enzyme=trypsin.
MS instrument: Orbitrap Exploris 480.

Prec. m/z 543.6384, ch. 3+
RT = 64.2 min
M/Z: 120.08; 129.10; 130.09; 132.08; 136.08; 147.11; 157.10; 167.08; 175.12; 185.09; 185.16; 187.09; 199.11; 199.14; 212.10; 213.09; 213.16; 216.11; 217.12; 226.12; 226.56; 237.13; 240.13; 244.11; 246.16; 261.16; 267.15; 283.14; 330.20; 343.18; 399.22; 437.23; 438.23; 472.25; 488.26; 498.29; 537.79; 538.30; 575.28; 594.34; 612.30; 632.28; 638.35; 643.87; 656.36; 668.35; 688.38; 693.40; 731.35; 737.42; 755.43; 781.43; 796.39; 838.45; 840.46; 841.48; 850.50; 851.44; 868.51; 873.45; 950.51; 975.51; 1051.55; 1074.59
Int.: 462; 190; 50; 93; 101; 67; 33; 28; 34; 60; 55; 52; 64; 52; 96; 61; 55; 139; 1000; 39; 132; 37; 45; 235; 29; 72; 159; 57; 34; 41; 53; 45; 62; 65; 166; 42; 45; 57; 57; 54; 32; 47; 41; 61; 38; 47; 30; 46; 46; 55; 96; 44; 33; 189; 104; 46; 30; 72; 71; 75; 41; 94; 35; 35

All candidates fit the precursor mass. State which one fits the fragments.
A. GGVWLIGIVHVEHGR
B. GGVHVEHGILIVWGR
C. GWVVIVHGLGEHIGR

C - GWVVIVHGLGEHIGR.

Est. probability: 99%
Fragment matches: {"175.12": "y1", "216.11": "a2", "244.11": "b2", "343.18": "b3", "488.26": "y9++", "537.79": "y10++", "538.30": "y10++ isotope", "594.34": "y11++", "643.87": "y12++", "668.35": "y6", "693.40": "y13++", "781.43": "y7", "838.45": "y8", "975.51": "y9", "1074.59": "y10"}
Looks chimeric with: FFPNATVYIHGAYK (3+, m/z 543.28): y1 147.11, y4 438.23, y6 688.38, y7 851.44, y8 950.51, y9 1051.55